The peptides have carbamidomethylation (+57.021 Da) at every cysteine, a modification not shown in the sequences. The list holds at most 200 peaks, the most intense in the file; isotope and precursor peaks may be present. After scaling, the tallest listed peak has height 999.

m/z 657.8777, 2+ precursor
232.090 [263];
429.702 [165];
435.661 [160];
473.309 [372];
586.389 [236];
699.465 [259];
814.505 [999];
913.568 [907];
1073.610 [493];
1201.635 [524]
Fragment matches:
473.309: y(5)+
586.389: y(6)+
699.465: y(7)+
814.505: y(8)+
913.568: y(9)+
1073.610: y(10)+
Sequences that fit:
* LGACVDLLGGLVK - very strong, 99%
Mods: only the fixed ones; Calculated mass: 1313.7377 Da; Precursor error: +2.4 ppm; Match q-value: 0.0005; Observed mass: 1313.741 Da

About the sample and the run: The sample was taken from Arabidopsis thaliana. Recorded for this sample: material: rosette leaf, StrepTactin affinity eluate. Enzymatic digestion was performed using trypsin. The measurements were made on Q Exactive.